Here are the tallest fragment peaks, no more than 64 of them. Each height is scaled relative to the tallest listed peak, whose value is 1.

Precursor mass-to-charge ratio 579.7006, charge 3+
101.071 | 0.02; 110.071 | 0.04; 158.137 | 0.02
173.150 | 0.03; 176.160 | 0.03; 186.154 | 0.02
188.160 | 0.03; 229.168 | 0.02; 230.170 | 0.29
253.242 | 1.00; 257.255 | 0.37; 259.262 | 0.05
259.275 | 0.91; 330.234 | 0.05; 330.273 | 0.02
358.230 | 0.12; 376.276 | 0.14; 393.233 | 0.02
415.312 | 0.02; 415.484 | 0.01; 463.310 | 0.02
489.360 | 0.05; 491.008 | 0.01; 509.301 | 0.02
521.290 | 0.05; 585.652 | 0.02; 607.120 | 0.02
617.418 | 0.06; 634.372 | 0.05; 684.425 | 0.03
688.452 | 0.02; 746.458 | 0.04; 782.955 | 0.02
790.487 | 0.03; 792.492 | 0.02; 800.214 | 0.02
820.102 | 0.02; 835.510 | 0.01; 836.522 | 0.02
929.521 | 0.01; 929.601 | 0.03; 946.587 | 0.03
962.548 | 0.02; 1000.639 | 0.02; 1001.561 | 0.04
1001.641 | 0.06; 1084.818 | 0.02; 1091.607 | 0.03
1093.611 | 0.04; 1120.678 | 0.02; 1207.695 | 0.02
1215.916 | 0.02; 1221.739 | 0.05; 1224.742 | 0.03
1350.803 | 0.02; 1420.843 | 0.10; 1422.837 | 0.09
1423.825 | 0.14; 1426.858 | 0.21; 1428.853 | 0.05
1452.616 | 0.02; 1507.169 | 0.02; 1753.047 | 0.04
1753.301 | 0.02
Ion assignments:
- Q immonium, 101.071
- cleaved tag, 230.170
- a1, 330.234
- b1, 358.230
- y1, 376.276
- y2, 489.360
- b2, 521.290
- y3, 617.418
- b3, 634.372
- y4, 746.458
- b5, 1120.678
Ranking:
1) [+229.1629]-QYIK[+229.1629]EQIK[+229.1629]: 0.90
Modified residues: a TMT 6/10/11-plex tag on the N-terminus, a TMT 6/10/11-plex tag on K4 and a TMT 6/10/11-plex tag on K8 | Formula: C72[13C]12H140N15[15N]3O20 | Precursor mass error: -0.3 ppm | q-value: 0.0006 | Source protein: H-type lectin domain-containing protein (MGAL_10B047579, A0A8B6G3S5) | Position in protein: 47-54 | Taxon: Mytilus galloprovincialis | Residues the ladder does not order: none

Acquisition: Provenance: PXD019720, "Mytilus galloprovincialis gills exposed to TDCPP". In terms of species, the sample is from Mytilus galloprovincialis. The sample: run type: fraction series; material: gills; mixed conditions: control, solvent control (acetone) and TDCPP 10 µg/L at 7 and 28 days; extract: high pH reversed-phase peptide fraction; fraction: fraction 6. The peptides result from digestion with trypsin. Run on LTQ Orbitrap Elite.